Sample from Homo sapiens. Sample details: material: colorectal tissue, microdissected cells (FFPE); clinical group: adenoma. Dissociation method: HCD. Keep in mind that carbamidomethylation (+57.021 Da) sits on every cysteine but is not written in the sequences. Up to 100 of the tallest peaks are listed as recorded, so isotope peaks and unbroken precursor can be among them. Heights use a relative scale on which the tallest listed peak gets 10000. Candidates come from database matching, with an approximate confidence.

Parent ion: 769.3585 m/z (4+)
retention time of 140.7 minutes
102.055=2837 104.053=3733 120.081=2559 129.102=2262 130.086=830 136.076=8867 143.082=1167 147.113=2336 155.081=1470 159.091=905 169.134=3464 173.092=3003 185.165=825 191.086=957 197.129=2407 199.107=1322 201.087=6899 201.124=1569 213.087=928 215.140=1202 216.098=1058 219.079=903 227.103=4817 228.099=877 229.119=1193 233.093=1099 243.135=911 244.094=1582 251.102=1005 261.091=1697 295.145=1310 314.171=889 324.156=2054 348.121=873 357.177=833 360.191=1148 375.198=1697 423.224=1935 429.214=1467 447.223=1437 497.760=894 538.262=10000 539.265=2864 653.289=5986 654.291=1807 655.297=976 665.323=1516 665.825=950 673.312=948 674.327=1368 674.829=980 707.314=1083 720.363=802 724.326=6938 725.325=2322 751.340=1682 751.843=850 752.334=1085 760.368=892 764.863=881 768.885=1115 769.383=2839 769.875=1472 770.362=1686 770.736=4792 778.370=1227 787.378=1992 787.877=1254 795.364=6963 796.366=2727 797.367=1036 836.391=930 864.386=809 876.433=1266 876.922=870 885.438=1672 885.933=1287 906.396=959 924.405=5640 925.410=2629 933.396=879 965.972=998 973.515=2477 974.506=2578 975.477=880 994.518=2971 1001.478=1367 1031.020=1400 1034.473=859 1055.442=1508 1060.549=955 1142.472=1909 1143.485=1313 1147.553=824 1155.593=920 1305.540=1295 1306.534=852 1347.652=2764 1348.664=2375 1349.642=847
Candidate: AELSYRGPVSGTEPEPVYSMEAADYREA (prob. 99%)
Elemental formula: C133H200N34O48S; Error: +2.4 ppm; Intensity explained: 76%; Residues whose order the peaks leave open: A1-E2, S4-R6, G7-V9, G11-E13, P14-E15, P16-V17, R26-A28
What each peak is:
375.20 y3
538.26 y4
653.29 y5
724.33 y6
795.36 y7
924.41 y8
1055.44 y9
1142.47 y10
1305.54 y11
751.34 y13^2
864.39 y15^2
201.09 b2
314.17 b3
720.36 b6
973.52 b9
1060.55 b10
1347.65 b13
674.33 b13^2
787.38 b15^2
885.44 b17^2
906.40 y8-18
760.37 b7-17
429.21 b8-17^2
665.32 b13-18^2
778.37 b15-18^2
876.43 b17-18^2
876.92 b17-17^2
1001.48 b19-18^2
173.09 a2
764.86 prec-18^4
143.08 internal-AA
155.08 internal-GP
169.13 internal-PV-28
191.09 internal-SM-28
197.13 internal-PV
199.11 internal-EP-28
201.12 internal-LS
215.14 internal-EL-28
219.08 internal-SM
227.10 internal-EP
233.09 internal-ME-28
243.14 internal-EL
251.10 internal-SY
261.09 internal-ME
324.16 internal-PEP
348.12 internal-SME
360.19 internal-PVY
423.22 internal-PEPV
447.22 internal-PVYS
102.06 immonium E
104.05 immonium M
136.08 immonium Y
539.27 y4 iso1
654.29 y5 iso1
655.30 y5 iso2
665.83 b13-18^2 iso1
674.83 b13^2 iso1
725.33 y6 iso1
751.84 y13^2 iso1
787.88 b15^2 iso1
796.37 y7 iso1
797.37 y7 iso2
885.93 b17^2 iso1
925.41 y8 iso1
1143.49 y10 iso1
1306.53 y11 iso1
1348.66 b13 iso1